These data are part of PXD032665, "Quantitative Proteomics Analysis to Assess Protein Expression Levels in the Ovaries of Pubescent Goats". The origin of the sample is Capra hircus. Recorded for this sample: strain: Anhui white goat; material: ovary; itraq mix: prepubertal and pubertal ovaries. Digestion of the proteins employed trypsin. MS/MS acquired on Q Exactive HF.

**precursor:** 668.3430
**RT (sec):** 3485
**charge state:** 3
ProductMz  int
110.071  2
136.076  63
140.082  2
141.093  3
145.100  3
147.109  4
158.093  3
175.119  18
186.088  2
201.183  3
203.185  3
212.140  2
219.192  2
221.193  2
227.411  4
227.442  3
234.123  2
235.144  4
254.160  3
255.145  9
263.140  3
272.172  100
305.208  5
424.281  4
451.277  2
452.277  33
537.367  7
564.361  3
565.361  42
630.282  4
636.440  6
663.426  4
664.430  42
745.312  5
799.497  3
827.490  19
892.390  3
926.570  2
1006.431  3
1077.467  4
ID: (itraq8)-FLVYVANFDENDPR
Confidence: confident
Bonds covered: 11 of 13 | Neutral mass: 2002.007 Da | Stretches of unproven order: E10-D12
Matched peaks: 136.076: immonium Y; 158.093: y1-NH3; 175.119: y1; 186.088: internal-AN; 235.144: internal-VY-CO; 254.160: y2-H2O; 255.145: y2-NH3; 263.140: internal-VY; 272.172: y2; 424.281: a1; 452.277: b1; 537.367: a2; 565.361: b2; 630.282: y5; 636.440: a3; 664.430: b3; 745.312: y6; 799.497: a4; 827.490: b4; 892.390: y7; 926.570: b5; 1006.431: y8; 1077.467: y9